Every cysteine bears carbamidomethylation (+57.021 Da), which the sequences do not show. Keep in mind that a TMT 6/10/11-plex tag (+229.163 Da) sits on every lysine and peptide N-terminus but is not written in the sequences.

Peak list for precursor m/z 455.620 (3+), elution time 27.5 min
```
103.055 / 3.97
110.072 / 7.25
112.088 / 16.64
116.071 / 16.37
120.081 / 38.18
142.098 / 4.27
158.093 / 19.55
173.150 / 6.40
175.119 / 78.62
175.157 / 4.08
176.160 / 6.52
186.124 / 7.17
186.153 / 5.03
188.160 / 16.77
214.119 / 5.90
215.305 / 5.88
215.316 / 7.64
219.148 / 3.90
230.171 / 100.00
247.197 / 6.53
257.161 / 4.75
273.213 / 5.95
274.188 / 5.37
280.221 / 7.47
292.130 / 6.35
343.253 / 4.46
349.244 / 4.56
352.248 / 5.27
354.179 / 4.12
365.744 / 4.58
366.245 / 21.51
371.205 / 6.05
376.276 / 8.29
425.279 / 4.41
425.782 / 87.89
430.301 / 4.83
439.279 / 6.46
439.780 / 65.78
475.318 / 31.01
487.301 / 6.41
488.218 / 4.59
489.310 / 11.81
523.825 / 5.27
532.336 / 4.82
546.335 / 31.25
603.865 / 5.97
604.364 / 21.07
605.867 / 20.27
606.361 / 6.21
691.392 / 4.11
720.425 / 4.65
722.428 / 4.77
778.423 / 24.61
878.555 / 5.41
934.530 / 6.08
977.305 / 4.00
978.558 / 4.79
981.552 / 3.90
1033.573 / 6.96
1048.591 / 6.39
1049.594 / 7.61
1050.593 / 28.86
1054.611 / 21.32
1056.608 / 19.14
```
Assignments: y1+ = 175.119 | y2+ = 274.188 | y4+ = 487.301 | y6+ = 691.392 | y7+ = 778.423 | b3++ = 366.245 | b4+ = 878.555 | b4++ = 439.780 | b5++ = 489.310 | b6++ = 546.335 | y1-NH3+ = 158.093 | y2-NH3+ = 257.161 | y3-NH3+ = 371.205 | internal-SGF = 292.130 | R-NH3 immonium = 112.088 | F immonium = 120.081 | tag ion = 230.171
Top candidate: KSGFVNVR
Probability correct: 99%
PTMs: only the fixed ones | Calculated mass: 1363.8342 Da | Share of listed intensity explained: 49% | Bond coverage: 7 of 7 | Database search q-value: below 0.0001 | Taxon: Mus musculus | Measured neutral mass: 1363.838 Da

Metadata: Organism: Mus musculus. Recorded for this sample: material: skeletal muscle. Enzymatic digestion was performed using trypsin. The instrument used was Q Exactive HF.